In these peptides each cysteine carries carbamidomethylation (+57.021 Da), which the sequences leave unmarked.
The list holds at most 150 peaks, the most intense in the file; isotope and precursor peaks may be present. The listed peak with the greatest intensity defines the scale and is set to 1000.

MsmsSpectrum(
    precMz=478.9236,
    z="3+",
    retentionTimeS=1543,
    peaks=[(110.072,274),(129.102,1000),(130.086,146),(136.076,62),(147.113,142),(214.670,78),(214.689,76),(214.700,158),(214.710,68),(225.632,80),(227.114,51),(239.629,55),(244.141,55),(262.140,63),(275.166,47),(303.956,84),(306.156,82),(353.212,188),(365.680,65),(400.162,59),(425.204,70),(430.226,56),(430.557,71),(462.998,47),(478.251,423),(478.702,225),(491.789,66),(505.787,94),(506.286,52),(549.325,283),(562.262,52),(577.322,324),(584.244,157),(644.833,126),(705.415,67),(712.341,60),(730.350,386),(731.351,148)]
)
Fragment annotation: y1 +K 147.113, y2 +D 262.140, y3 +Y 425.204, y4 +H 562.262, y6 +PA 730.350, y6++ 365.680, b2 +SR 244.141, b4++ +PH 239.629, b5 +V 577.322, b6 +K 705.415, b6++ 353.212, b9++ +PAH 505.787, b11++ +YD 644.833, y1-H2O 129.102, y1-NH3 130.086, y6-H2O 712.341, b2-NH3 227.114, a5 549.325, internal-PAH 306.156, internal-PAHYD 584.244, H immonium 110.072, Y immonium 136.076, b9++ isotope 506.286, y6 isotope 731.351
Call: SRPHVKPAHYDK
Estimated confidence: very high, 99%
Modified residues: none; Chemical formula: C64H99N21O17; Calculated mass: 1433.7528 Da; Mass error: -2.7 ppm; Share of listed intensity explained: 72%; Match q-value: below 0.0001; From protein: tRNA-dihydrouridine(47) synthase [NAD(P)(+)]-like (Dus3l, Q91XI1); Taxon: Mus musculus

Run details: Organism: Mus musculus. Experimental condition: strain: mHippoE-2; material: hippocampal cell line lysate; extract: RNA pulldown, streptavidin-agarose, biotin elution. Proteins were digested with trypsin. Which instrument? Q Exactive HF.